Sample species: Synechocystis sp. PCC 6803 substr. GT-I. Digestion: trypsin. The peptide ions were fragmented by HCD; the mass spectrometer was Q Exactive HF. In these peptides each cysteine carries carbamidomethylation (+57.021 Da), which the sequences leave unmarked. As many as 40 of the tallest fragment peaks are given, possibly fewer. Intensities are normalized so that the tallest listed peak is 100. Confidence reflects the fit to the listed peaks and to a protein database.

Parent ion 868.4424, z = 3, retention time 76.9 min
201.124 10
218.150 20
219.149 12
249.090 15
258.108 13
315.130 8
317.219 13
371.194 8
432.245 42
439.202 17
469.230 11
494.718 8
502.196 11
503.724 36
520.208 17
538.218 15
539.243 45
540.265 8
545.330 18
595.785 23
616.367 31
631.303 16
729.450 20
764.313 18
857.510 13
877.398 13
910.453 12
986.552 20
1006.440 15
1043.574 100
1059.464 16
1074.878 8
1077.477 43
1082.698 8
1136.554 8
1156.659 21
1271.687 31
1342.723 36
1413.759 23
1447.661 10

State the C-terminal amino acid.
K, that is, lysine.

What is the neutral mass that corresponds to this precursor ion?
Subtract 1.00728 from the m/z and multiply the result by 3: 2602.305 Da.

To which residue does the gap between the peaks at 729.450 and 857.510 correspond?
The observed gap, 128.060, agrees with the residue mass of glutamine (Q), 128.059.

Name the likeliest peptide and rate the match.
M[+15.9949]TSTTPEIEALAADIGEQIAIDVAK
Probability correct: 0.99

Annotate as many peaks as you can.
201.124 (y2-NH3) | 218.150 (y2) | 249.090 (b2) | 258.108 (internal EQ) | 315.130 (internal GEQ) | 317.219 (y3) | 371.194 (internal EQI) | 432.245 (y4) | 469.230 (internal PEIE) | 520.208 (b5-H2O) | 538.218 (b5) | 540.265 (internal PEIEA) | 545.330 (y5) | 616.367 (y6) | 729.450 (y7) | 764.313 (b7) | 857.510 (y8) | 877.398 (b8) | 986.552 (y9) | 1006.440 (b9) | 1043.574 (y10) | 1059.464 (b10-H2O) | 1077.477 (b10) | 1156.659 (y11) | 1271.687 (y12) | 1342.723 (y13) | 1413.759 (y14) | 1447.661 (b14)

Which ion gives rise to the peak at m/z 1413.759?
Assignment for m/z 1413.759: y14, i.e. the last 14 residues (AADIGEQIAIDVAK), charge 1+.

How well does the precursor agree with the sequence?
Referenced to the computed m/z of 868.4422, the error is +0.2 ppm.

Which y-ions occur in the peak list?
y2, y3, y4, y5, y6, y7, y8, y9, y10, y11, y12, y13 and y14.